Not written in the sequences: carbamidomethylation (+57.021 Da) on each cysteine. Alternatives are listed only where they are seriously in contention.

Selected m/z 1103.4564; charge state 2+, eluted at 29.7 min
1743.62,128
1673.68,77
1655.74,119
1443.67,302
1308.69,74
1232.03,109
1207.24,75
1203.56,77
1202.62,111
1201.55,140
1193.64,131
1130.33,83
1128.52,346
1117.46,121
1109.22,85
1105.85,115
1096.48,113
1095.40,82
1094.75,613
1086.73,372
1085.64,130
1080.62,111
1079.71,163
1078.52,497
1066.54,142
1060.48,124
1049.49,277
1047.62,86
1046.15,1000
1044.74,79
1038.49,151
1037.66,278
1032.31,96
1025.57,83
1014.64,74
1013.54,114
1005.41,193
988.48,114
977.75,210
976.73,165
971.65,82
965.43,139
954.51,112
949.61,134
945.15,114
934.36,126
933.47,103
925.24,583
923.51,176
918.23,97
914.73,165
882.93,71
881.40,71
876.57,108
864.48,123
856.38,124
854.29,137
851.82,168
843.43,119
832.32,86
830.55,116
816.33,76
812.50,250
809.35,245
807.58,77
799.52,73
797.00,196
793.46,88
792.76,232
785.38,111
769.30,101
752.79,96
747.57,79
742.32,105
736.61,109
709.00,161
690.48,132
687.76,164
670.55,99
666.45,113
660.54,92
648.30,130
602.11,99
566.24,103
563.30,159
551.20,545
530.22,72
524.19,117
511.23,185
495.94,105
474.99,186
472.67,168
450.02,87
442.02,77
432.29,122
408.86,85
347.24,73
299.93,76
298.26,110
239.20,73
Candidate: DLESAPREDDEGEPDSSSRD
Confidence in the match: 0.99
Alternatives: none close
Elemental formula: C85H132N26O43
Error: +1.9 ppm
Intensity explained: 34%
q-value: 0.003
From protein: Ribosome-binding factor A (rbfA, A9W681)
Protein positions: 126-145
Protein's organism: Methylorubrum extorquens
Precursor neutral mass: 2204.898 Da
Order taken from the database: L2-E3, S4-R7, G12-E13, S16-D20
Identified fragments: 551.20 (y5), 666.45 (y6), 949.61 (y9), 1078.52 (y10), 1193.64 (y11), 1308.69 (y12), 925.24 (y17^2), 1046.15 (y19^2), 769.30 (b7), 1013.54 (b9), 1128.52 (b10), 1443.67 (b13), 1655.74 (b15), 648.30 (y6-H2O), 1060.48 (y10-H2O), 1673.68 (y15-NH3), 1094.75 (prec-H2O^2), 1014.64 (b9 iso1), 1079.71 (y10 iso1)

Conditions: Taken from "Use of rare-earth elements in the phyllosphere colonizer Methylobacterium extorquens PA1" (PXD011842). The sample was obtained from Methylorubrum extorquens PA1. The protease used was trypsin. Fragmentation was carried out by HCD, with Orbitrap Fusion as the instrument. Expect fragment mass errors of up to 0.5 m/z.